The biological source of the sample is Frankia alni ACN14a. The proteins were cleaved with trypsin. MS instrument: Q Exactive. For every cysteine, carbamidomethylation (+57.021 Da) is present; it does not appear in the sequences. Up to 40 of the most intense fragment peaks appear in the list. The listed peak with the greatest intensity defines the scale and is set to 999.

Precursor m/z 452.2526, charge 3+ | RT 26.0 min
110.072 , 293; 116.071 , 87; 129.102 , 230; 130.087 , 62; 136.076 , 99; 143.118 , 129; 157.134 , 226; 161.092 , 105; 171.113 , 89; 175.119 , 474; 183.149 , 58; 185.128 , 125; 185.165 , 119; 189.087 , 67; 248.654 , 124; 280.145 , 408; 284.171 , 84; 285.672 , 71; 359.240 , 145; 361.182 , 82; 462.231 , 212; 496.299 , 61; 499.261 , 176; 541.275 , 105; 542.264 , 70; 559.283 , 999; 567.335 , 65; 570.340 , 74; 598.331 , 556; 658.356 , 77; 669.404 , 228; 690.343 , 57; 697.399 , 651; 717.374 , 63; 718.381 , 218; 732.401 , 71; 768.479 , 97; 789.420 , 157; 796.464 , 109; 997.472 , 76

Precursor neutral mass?
First m/z − 1.00728, then × 3: 1353.736 Da.

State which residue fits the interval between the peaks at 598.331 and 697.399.
Taking the difference yields 99.068, in agreement with valine (V), residue mass 99.068.

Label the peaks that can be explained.
175.119 = y1+ | 280.145 = y5++ | 361.182 = y3+ | 462.231 = y4+ | 499.261 = b4+ | 541.275 = y5-H2O+ | 559.283 = y5+ | 570.340 = a5+ | 598.331 = b5+ | 658.356 = y6+ | 669.404 = a6+ | 697.399 = b6+ | 796.464 = b7+

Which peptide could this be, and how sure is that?
#1 QRDVVVVPTADR (confidence 99%)

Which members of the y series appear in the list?
y1, y3, y4, y5 and y6.

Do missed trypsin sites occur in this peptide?
Missed cleavage count: 1; located after R2.

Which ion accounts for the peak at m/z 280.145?
Assignment for m/z 280.145: y5++, i.e. the last 5 residues (PTADR), charge 2+.